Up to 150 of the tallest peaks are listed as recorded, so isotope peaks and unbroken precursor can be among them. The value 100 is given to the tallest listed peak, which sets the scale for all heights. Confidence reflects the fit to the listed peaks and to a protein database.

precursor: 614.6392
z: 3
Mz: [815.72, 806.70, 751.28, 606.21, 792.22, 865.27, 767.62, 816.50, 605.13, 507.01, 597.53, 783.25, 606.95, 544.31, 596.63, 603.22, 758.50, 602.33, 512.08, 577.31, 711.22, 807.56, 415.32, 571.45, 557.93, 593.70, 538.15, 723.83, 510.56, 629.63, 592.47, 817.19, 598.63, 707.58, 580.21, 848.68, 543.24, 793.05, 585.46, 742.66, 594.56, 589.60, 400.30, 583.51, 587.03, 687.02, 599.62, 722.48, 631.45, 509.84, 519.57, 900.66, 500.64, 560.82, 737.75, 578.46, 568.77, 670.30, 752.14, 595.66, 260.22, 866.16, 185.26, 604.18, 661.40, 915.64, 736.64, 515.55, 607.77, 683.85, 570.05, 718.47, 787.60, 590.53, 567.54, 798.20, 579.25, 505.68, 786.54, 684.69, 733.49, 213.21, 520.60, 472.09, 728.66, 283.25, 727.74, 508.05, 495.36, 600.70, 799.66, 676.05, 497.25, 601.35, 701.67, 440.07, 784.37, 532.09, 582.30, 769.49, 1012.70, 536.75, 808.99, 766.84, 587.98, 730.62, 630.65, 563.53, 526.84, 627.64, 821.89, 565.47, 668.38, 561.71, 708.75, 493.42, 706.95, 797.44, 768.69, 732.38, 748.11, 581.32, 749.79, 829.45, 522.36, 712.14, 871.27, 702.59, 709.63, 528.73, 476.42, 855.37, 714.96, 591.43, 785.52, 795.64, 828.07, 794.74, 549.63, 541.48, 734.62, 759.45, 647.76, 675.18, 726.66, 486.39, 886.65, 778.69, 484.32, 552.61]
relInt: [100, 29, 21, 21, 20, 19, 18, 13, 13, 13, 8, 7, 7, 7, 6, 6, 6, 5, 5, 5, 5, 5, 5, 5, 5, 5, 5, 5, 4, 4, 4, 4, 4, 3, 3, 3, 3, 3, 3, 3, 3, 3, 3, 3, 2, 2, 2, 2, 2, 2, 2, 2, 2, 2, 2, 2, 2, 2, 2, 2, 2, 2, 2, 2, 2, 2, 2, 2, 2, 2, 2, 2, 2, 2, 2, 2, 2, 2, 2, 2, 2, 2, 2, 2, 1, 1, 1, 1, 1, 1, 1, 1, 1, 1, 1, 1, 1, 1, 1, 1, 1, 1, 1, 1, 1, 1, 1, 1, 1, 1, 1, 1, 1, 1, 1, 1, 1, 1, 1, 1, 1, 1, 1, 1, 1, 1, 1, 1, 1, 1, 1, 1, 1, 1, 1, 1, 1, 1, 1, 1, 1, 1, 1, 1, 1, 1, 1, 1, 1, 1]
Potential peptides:
  IVEGADHGYSSHLSELK	99%
Modifications: none | Calculated mass: 1840.8955 Da | Cleavages seen: 7 of 16 | Protein: Serine aminopeptidase S33 domain-containing protein (SELMODRAFT_447411, D8SZ83) | Neutral mass: 1840.896 Da | Stretches of unproven order: G4-A5, G8-E15, L16-K17
Marked peaks:
560.82 y10++
687.02 y12++
751.28 y14++
815.72 y15++
865.27 y16++
585.46 b6
792.22 b15++
806.70 y15-H2O++ or y15-NH3++

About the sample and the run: The biological material was derived from Selaginella moellendorffii. The sample: run type: fraction series; material: green tissue; extract: native protein extract, size exclusion chromatography; fraction: SEC fraction 26. Enzyme used for proteolysis: trypsin. Acquired on Orbitrap Fusion Lumos. Low-resolution MS/MS; allow 0.5 m/z on fragment masses.